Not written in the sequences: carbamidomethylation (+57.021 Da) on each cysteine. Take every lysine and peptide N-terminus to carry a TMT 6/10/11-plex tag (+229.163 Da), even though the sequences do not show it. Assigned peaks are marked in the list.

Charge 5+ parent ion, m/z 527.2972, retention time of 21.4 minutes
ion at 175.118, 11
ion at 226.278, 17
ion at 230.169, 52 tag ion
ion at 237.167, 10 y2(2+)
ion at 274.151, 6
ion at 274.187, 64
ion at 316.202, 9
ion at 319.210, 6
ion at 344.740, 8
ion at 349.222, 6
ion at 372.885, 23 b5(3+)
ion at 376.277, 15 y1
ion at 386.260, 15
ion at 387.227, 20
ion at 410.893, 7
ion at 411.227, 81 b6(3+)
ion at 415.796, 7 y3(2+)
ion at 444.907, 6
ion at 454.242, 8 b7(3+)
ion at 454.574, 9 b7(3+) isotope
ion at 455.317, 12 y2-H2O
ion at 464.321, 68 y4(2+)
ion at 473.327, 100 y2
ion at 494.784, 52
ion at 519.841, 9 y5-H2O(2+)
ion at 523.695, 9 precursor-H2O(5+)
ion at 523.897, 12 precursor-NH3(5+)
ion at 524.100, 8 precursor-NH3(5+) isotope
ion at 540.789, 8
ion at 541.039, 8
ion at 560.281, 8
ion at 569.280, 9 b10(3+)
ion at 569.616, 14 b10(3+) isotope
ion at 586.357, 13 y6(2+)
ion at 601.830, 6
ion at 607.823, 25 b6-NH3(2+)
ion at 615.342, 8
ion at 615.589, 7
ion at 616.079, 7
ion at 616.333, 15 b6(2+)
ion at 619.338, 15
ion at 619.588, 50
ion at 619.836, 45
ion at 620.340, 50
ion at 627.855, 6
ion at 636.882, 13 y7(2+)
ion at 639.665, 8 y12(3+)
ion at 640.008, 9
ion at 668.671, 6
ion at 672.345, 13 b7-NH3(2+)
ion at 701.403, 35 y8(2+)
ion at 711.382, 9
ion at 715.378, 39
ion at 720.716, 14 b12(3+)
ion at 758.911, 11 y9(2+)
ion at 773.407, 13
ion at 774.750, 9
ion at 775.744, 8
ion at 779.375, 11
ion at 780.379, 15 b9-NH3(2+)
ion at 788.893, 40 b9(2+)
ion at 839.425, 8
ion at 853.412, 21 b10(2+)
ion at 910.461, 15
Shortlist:
  KEERDDETDEPKPK	confident
Monoisotopic mass: 2631.4527 Da
Bonds covered: 10 of 13
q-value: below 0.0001
Protein: Cell division cycle and apoptosis regulator protein 1 (CCAR1, Q8IX12)
Location: 815-828
Measured neutral mass: 2631.450 Da
Order not fixed by the main ion series: K1-E2, E3-D5

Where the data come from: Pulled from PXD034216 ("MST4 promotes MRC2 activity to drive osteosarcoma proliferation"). Sample origin: Homo sapiens. Conditions of this sample: strain: SaOS-2; material: osteosarcoma cells; tmt mix: MST4 overexpression and empty vector control, three replicates each. The digest was prepared with trypsin. Spectra from Orbitrap Fusion, fragmentation method HCD.